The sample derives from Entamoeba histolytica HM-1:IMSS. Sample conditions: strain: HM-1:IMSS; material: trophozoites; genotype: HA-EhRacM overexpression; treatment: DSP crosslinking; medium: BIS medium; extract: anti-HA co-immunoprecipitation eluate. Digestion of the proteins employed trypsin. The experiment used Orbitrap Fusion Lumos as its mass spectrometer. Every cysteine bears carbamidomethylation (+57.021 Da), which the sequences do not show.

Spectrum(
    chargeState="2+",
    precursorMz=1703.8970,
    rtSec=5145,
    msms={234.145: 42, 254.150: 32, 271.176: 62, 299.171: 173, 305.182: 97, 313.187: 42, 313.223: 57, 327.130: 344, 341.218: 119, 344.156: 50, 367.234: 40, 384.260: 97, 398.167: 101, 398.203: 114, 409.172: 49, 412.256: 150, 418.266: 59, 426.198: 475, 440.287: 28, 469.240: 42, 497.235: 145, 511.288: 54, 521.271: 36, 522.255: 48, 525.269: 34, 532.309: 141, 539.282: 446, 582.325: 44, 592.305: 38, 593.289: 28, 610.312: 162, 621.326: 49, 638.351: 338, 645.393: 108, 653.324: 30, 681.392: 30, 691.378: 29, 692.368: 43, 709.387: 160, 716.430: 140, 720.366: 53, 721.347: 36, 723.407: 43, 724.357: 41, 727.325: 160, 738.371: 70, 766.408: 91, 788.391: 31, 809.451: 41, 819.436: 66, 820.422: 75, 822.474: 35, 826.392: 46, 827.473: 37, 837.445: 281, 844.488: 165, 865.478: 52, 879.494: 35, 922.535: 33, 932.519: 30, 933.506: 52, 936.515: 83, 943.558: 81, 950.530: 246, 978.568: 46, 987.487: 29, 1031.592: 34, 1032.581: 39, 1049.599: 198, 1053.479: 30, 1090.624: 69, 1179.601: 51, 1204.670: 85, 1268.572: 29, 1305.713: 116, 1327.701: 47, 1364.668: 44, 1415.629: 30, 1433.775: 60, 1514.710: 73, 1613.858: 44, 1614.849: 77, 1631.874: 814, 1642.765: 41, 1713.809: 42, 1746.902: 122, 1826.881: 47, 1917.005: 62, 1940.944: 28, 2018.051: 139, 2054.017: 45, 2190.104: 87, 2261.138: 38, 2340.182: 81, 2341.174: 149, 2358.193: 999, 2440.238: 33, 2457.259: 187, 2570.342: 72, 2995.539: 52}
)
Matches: {"AGVIAPNDVIVPAGDTGLDPTQTNFVQALNIASK": "99%"}
PTMs: none
Mass error: +0.4 ppm
Cleavages seen: 24 of 33
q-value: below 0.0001
Taxon: Entamoeba histolytica
Neutral mass: 3405.779 Da
Peak labels: y2+ +SK at 234.145, y3+ +A at 305.182, y4+ +I at 418.266, y5+ +N at 532.309, y6+ +L at 645.393, y7+ +A at 716.430, y8+ +Q at 844.488, y9+ +V at 943.558, y10+ +F at 1090.624, y11+ +N at 1204.670, y12+ +T at 1305.713, y13+ +Q at 1433.775, y15+ +PT at 1631.874, y16+ +D at 1746.902, y18+ +GL at 1917.005, y19+ +T at 2018.051, y21+ +GD at 2190.104, y22+ +A at 2261.138, y23+ +P at 2358.193, y23++ at 1179.601, y24+ +V at 2457.259, y25+ +I at 2570.342, y29+ at 2995.539, b4+ at 341.218, b5+ +A at 412.256, b8+ +PND at 738.371, b9+ +V at 837.445, b10+ +I at 950.530, b11+ +V at 1049.599, y15-H2O+ at 1613.858, y15-NH3+ at 1614.849, y23-H2O+ at 2340.182, y23-NH3+ at 2341.174, y24-NH3+ at 2440.238, b8-H2O+ at 720.366, b8-NH3+ at 721.347, b9-H2O+ at 819.436, b9-NH3+ at 820.422, b10-H2O+ at 932.519, b10-NH3+ at 933.506, b11-H2O+ at 1031.592, b11-NH3+ at 1032.581, a4+ at 313.223, a5+ at 384.260, a9+ at 809.451, a10+ at 922.535, int VQA at 299.171, int QAL at 313.187, int PND at 327.130, int QTN at 344.156, int APND at 398.167, int PNDV at 426.198, int PNDVI at 539.282, int PNDVIV at 638.351